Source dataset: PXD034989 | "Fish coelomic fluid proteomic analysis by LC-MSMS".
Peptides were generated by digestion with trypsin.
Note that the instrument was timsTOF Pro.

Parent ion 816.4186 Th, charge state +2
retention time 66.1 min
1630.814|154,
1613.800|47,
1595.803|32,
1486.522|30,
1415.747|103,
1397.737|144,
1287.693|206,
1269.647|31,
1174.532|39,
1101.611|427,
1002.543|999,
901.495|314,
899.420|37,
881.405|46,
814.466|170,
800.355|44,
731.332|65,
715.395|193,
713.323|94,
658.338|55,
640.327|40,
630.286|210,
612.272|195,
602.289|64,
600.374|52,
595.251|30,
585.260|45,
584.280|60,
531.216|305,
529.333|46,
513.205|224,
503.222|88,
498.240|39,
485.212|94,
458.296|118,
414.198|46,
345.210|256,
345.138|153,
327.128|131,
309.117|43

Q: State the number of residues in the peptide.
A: Peptide length = 15 residues.

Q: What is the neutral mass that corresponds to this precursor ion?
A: Result 1630.823 Da; calc: (m/z − 1.00728) × 2.

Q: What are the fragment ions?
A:
| m/z | ion |
|---|---|
| 345.210 | y3+ |
| 458.296 | y4+ |
| 529.333 | y5+ |
| 600.374 | y6+ |
| 715.395 | y7+ |
| 814.466 | y8+ |
| 901.495 | y9+ |
| 1002.543 | y10+ |
| 1101.611 | y11+ |
| 1287.693 | y12+ |
| 1415.747 | y13+ |
| 345.138 | b3+ |
| 531.216 | b4+ |
| 630.286 | b5+ |
| 731.332 | b6+ |
| 1174.532 | b11+ |
| 1397.737 | y13-H2O+ |
| 327.128 | b3-H2O+ |
| 513.205 | b4-H2O+ |
| 612.272 | b5-H2O+ |
| 713.323 | b6-H2O+ |
| 800.355 | b7-H2O+ |
| 899.420 | b8-H2O+ |
| 503.222 | a4+ |
| 602.289 | a5+ |

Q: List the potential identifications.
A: ESQWVTSVDAALPTK
Reliability: confident

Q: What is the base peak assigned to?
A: m/z: 1002.543 | Ion: y10+ | Description: the last 10 residues (TSVDAALPTK), charge 1+

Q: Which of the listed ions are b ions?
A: b3, b4, b5, b6 and b11.

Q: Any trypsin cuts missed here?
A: No.

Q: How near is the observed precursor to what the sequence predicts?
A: Compared with the calculated m/z (816.4174), the error amounts to +1.5 ppm.